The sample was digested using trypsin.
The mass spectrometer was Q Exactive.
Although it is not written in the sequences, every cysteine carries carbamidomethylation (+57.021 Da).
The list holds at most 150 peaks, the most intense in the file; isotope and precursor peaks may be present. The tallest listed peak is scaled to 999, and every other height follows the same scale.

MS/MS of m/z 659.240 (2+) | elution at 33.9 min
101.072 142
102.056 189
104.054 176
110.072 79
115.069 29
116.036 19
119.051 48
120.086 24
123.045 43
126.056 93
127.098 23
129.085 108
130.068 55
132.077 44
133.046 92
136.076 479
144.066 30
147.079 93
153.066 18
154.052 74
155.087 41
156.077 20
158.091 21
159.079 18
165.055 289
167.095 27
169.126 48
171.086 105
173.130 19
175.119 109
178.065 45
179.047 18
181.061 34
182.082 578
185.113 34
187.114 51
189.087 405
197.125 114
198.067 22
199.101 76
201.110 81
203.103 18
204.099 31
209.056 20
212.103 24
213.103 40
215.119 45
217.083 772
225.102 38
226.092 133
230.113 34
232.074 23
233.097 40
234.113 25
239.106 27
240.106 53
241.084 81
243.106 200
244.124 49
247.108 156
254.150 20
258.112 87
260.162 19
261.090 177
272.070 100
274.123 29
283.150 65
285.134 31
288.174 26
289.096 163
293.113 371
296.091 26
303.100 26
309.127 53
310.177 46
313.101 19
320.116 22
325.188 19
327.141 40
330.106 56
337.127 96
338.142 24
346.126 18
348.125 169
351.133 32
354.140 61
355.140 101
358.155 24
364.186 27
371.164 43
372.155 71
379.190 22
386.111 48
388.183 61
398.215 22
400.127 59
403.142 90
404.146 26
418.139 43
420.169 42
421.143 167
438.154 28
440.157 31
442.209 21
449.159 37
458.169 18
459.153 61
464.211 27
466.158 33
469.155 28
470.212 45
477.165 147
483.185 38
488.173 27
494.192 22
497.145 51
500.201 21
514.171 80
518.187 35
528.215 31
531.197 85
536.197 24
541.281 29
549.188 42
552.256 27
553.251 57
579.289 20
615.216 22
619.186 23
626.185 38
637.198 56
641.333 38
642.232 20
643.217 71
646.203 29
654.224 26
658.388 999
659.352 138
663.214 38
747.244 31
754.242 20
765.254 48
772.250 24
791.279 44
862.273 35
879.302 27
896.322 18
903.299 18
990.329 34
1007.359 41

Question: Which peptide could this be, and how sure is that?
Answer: SEMECQNQEY
Confidence: firm, 99%

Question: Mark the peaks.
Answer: immonium Q (101.072); immonium E (102.056); immonium M (104.054); immonium Y (136.076); y1 (182.082); a2 (189.087); b2 (217.083); y2-H2O (293.113); b3 (348.125); internal-NQE-H2O (354.140); internal-NQE (372.155); internal-ECQ-H2O (400.127); internal-CQN (403.142); internal-CQN 13C (404.146); internal-ECQ (418.139); b4-H2O (459.153); b4 (477.165); internal-CQNQ (531.197); y4-NH3 (536.197); b5-H2O (619.186); b5 (637.198); b6-H2O (747.244); b6 (765.254); b7-NH3 (862.273); b7 (879.302); b8-NH3 (990.329); b8 (1007.359)

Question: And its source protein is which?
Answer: Keratin, type I cytoskeletal 13 (KRT13, P13646), residues 379 to 388.

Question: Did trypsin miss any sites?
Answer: Zero missed sites.